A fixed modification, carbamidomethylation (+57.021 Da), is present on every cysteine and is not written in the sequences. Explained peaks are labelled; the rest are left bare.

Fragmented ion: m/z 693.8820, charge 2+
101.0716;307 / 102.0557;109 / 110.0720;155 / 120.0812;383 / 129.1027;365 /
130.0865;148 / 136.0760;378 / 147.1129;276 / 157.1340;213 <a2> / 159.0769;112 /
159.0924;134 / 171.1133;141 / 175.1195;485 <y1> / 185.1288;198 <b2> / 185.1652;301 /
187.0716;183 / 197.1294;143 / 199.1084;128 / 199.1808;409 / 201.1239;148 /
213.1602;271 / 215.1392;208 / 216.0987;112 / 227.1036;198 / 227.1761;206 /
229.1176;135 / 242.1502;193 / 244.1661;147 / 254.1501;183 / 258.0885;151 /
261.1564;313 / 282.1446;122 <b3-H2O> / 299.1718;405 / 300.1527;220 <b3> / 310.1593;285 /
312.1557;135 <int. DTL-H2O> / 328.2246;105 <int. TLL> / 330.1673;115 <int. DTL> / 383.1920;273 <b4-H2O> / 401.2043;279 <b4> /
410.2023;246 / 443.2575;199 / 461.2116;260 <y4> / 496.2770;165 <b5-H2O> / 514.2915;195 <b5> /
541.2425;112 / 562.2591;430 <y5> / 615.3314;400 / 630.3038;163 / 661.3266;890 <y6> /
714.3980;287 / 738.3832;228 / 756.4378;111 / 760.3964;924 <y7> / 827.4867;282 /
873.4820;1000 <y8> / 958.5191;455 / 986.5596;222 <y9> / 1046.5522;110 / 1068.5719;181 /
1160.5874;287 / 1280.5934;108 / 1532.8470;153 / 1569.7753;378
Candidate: LADTLLVVTGNDR
Match confidence: 0.99
Modified residues: none | Monoisotopic mass: 1385.7514 Da | Matched intensity: 38% | Backbone bonds with an ion: 9 of 12 | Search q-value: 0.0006 | Source protein: Signal recognition particle subunit SRP72 (SMACR_07024, A0A8S9A1F2) | Position in protein: 287-299 | Precursor neutral mass: 1385.749 Da

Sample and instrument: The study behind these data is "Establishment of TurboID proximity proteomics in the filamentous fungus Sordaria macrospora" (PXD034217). Taxonomy: Sordaria macrospora. Sample conditions: material: mycelium; medium: Sordaria Westergaard's medium with 50 nM biotin and 40 mg/L arginine; time: 4 days growth; treatment: biotin boost 10 µM, 30 min; extract: biotin affinity purification (Strep-Tactin). Proteins were digested with trypsin. Spectra were acquired on Q Exactive HF. The software merged each recognised isotope cluster into one peak at charge 1.